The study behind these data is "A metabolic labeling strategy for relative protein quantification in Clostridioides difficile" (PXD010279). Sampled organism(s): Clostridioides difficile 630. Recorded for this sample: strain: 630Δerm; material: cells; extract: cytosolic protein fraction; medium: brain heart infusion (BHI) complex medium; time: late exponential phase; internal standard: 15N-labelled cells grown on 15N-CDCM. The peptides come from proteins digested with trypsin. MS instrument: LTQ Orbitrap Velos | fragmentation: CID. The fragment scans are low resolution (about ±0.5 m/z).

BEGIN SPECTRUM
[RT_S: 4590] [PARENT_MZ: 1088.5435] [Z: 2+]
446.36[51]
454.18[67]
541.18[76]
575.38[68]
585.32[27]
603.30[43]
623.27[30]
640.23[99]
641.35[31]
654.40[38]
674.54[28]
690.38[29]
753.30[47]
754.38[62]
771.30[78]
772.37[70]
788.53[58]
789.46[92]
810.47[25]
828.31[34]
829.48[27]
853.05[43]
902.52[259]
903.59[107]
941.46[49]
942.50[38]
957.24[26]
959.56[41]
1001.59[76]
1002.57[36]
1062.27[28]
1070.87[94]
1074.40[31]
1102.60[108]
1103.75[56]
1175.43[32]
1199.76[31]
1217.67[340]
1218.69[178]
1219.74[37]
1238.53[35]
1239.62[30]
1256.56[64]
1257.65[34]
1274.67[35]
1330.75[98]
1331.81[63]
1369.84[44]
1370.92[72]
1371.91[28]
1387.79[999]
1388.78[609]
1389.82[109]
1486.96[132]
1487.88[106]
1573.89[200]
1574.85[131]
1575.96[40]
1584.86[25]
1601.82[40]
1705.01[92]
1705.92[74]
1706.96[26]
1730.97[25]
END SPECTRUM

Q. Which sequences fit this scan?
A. ENEVMSVGLDTVNNVESLVK, secure

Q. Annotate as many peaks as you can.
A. [(446.36, "y4"), (454.18, "b4-H2O"), (585.32, "b5-H2O"), (603.30, "b5"), (674.54, "y6"), (690.38, "b6"), (771.30, "b7-H2O"), (788.53, "y7"), (789.46, "b7"), (828.31, "b8-H2O"), (853.05, "y16 2+"), (902.52, "y8"), (903.59, "y8 M+1"), (941.46, "b9-H2O"), (959.56, "b9"), (1001.59, "y9"), (1002.57, "y9 M+1"), (1074.40, "b10"), (1102.60, "y10"), (1103.75, "y10 M+1"), (1175.43, "b11"), (1199.76, "y11-H2O"), (1217.67, "y11"), (1218.69, "y11 M+1"), (1256.56, "b12-H2O"), (1274.67, "b12"), (1330.75, "y12"), (1331.81, "y12 M+1"), (1369.84, "y13-H2O"), (1387.79, "y13"), (1388.78, "y13 M+1"), (1486.96, "y14"), (1487.88, "y14 M+1"), (1573.89, "y15"), (1574.85, "y15 M+1"), (1584.86, "b15-NH3"), (1601.82, "b15"), (1705.01, "y16"), (1705.92, "y16 M+1"), (1730.97, "b16")]

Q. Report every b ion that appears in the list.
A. b5, b6, b7, b9, b10, b11, b12, b15 and b16.